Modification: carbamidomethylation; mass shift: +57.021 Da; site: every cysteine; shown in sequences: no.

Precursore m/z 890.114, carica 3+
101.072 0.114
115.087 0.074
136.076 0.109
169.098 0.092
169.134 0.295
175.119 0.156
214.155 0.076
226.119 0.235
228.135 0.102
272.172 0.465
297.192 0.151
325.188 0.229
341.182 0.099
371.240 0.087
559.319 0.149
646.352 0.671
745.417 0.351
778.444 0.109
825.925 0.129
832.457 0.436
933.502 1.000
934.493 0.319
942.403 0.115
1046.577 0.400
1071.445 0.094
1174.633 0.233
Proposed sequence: GAPVPATALEEDDEVQITSVSTSVPR (near certain)
Modified residues: none; Elemental formula: C113H186N30O44; Bonds covered: 13 of 25; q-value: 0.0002; Protein match: REST corepressor 2 (Rcor2, Q8C796); Location: 406-431; Precursor neutral mass: 2667.320 Da; Order not shown by the fragments: G1-P3, P5-L9, E10-V15, T22-S23
Explained peaks: 175.119: y1+ | 272.172: y2+ | 371.240: y3+ | 559.319: y5+ | 646.352: y6+ | 745.417: y7+ | 832.457: y8+ | 933.502: y9+ | 1046.577: y10+ | 1174.633: y11+ | 226.119: b3+ | 325.188: b4+ | 778.444: b9+ | 101.072: a2+ | 297.192: a4+ | 169.098: AP internal | 228.135: VQ internal | 341.182: PATA internal

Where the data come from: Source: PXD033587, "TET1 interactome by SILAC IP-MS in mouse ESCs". Taxon: Mus musculus. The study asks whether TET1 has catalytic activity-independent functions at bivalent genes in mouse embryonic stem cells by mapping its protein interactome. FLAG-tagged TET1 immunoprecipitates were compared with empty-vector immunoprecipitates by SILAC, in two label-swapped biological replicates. The sample: material: embryonic stem cells; silac mix: Tet1 FLAG IP (light) vs empty vector IP (heavy). Protease: trypsin. Note that the data were acquired on LTQ Orbitrap Velos with HCD fragmentation.